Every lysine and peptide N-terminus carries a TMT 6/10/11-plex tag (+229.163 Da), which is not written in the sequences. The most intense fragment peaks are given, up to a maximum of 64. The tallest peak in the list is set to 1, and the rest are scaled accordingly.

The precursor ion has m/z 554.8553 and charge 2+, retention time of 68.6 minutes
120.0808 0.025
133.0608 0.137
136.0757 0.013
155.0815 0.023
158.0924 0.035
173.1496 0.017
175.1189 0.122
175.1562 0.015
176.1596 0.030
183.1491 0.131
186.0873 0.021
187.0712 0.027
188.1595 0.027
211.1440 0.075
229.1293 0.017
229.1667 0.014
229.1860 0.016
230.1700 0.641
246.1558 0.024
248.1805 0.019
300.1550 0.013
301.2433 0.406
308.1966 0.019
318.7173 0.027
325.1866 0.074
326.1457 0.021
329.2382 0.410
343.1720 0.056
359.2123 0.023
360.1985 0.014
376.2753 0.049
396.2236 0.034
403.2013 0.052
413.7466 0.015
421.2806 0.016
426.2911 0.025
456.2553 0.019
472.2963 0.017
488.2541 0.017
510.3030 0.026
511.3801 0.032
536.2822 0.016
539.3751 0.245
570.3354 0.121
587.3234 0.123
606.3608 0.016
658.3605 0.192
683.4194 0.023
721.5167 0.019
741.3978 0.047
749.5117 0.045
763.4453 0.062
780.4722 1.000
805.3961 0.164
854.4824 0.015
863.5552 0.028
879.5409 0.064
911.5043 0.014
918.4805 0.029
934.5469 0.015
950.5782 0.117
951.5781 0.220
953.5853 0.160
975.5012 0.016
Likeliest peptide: VPLPINAR
Certainty: confident, 99%
Error: -0.6 ppm
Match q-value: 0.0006
Protein match: FAD-dependent oxidoreductase domain-containing protein 1 homolog (l(2)37Bb, Q9VJ10)
Taxon: Drosophila melanogaster
Order not shown by the fragments: P4-I5
Annotated peaks:
158.0924  y_1-NH3
175.1189  y_1
183.1491  internal-PL-CO
186.0873  internal-NA
211.1440  internal-PL
229.1293  y_2-NH3
230.1700  intact tag
246.1558  y_2
301.2433  a_1
308.1966  internal-PLP
325.1866  internal-PIN
329.2382  b_1
343.1720  y_3-NH3
360.1985  y_3
396.2236  internal-PINA
421.2806  internal-PLPI
426.2911  b_2
456.2553  y_4-NH3
511.3801  a_3
539.3751  b_3
570.3354  y_5
606.3608  internal-PLPINA
683.4194  y_6
721.5167  a_5
749.5117  b_5
763.4453  y_7-NH3
780.4722  y_7
863.5552  b_6

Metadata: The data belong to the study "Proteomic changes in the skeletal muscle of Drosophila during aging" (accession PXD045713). Source organism: Drosophila melanogaster. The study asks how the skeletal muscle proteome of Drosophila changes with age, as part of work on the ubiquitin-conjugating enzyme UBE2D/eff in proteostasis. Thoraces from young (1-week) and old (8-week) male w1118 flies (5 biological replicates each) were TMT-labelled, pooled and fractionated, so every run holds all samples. The sample: run type: fraction series; strain: w1118; material: thorax (skeletal muscle), male; mixed conditions: age 1 week and 8 weeks; fraction: 7. Proteins were digested with trypsin. For these measurements the instrument was Orbitrap Fusion and fragmentation was done by HCD.